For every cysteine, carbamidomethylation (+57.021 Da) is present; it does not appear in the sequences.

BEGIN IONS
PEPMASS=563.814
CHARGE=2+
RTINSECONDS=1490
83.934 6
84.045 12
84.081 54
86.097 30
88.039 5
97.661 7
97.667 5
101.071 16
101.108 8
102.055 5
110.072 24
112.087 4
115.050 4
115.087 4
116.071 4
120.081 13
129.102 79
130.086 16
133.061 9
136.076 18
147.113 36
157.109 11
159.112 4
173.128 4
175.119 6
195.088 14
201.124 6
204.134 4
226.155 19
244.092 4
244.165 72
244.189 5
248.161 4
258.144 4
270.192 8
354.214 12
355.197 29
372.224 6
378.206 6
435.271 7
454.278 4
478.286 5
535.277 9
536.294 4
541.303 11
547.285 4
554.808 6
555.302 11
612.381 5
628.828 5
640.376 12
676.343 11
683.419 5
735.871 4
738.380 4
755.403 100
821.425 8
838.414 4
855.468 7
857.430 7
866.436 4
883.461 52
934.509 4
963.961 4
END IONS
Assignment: RLPSSVN[Deamidated]QPK
Confidence: 99%
Molecular formula: C48H83N15O16
Calculated mass: 1125.6142 Da
Cleavages seen: 7 of 9
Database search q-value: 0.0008
Neutral mass: 1125.613 Da
Order not shown by the fragments: R1-L2, P3-S4
Ion assignments: {"755.403": "b7", "129.102": "y1-H2O", "244.165": "y2", "84.081": "imm(K-NH3)", "883.461": "b8", "147.113": "y1", "86.097": "imm(L/I)", "355.197": "y3-NH3", "226.155": "y2-H2O", "130.086": "y1-NH3", "101.071": "imm(Q)", "354.214": "y3-H2O", "84.045": "imm(Q-NH3)", "640.376": "b6", "541.303": "b5", "555.302": "precursor-NH3(2+)", "270.192": "b2", "101.108": "imm(K)", "855.468": "a8", "857.430": "y8", "554.808": "precursor-H2O(2+)", "372.224": "y3", "378.206": "b7(2+)", "612.381": "a6", "112.087": "imm(R-NH3)", "244.092": "internal-N[Deamidated]Q", "866.436": "b8-NH3", "454.278": "b4", "738.380": "b7-NH3"}

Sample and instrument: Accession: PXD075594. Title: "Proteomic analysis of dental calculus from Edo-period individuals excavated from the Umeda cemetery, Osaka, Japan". Sample details: organism: Homo sapiens; material: dental calculus (archaeological). Digestion protease: trypsin. Mass spectrometer Q Exactive Plus, fragmentation HCD.